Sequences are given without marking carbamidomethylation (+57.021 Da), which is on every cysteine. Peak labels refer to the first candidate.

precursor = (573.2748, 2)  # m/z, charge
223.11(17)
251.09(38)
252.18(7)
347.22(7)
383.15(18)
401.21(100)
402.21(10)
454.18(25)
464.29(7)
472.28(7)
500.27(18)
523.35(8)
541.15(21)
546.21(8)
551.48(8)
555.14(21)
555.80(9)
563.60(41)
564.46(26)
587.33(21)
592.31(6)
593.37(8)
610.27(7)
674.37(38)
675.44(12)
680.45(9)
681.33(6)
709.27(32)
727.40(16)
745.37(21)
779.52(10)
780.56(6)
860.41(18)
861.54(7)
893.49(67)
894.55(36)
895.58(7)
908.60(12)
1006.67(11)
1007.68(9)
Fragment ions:
- 383.15: b4-H2O
- 401.21: y3 or b4
- 454.18: b5-H2O
- 472.28: b5
- 500.27: y4
- 541.15: b6-H2O
- 587.33: y5
- 674.37: y6
- 675.44: y6 iso1
- 727.40: y7-H2O or b8-H2O
- 745.37: y7 or b8
- 860.41: y8
- 861.54: y8 iso1
Interpretation: EGVDASSVPER
Probability correct: 0.99
Modified residues: none | Elemental formula: C46H76N14O20 | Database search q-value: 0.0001 | Protein's organism: Trypanosoma brucei | Residues the ladder does not order: E1-V3, D4-A5, V8-R11

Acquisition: The sample material stems from Trypanosoma brucei brucei TREU927. Recorded for this sample: strain: TREU927; material: affinity-purified mitoribosomal small subunit assembly intermediate. Enzyme: trypsin. These spectra were measured on LTQ Orbitrap Elite. The fragment scans are low resolution (about ±0.5 m/z).